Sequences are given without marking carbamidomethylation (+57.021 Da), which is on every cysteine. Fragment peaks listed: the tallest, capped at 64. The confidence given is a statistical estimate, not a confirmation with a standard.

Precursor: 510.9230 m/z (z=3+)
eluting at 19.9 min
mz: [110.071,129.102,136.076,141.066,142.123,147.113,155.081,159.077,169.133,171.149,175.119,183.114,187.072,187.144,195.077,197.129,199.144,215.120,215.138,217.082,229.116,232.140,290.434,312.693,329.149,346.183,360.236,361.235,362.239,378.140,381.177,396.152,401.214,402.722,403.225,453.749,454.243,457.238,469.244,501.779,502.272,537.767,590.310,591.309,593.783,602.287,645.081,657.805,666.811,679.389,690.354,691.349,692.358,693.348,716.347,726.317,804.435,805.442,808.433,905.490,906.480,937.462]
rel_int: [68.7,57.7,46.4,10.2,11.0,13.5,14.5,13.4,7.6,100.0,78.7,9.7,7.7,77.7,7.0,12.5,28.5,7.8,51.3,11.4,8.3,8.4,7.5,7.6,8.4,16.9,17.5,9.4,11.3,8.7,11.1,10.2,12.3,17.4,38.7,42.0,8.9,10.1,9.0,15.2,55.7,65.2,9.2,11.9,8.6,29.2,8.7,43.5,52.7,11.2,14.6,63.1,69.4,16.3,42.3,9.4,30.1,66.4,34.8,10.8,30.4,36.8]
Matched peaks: imm(H) at 110.071; a2 at 171.149; y1 at 175.119; b2 at 199.144; int(EEH-H2O) at 378.140; int(EEH) at 396.152; y7^2 at 469.244; y8^2 at 537.767; y9-NH3^2 at 593.783; y9^2 at 602.287; y10-H2O^2 at 657.805; y10^2 at 666.811; y5 at 679.389; y11^2 at 716.347; y6 at 808.433; y7 at 937.462
Peptide call: VVEEHEETFQKR 99%
Share of listed intensity explained: 38%
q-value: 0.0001
Protein match: Putative eukaryotic initiation factor 2B epsilon subunit (TGGT1_274190, S7V3K4)
Residues: 128-139
Order not fixed by the main ion series: T8-K11

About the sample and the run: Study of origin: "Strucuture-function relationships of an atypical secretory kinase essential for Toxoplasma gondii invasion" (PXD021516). The origin of the sample is Toxoplasma gondii GT1. Toxoplasma gondii tachyzoites with the rhoptry kinase RON13 knocked down were compared with parental parasites. RON4 was immunoprecipitated and analysed by mass spectrometry to study the RON complex. The study aims to show how RON13 affects phosphorylation and invasion. Peptides were generated by digestion with trypsin. What were the spectra measured on? Q Exactive Plus.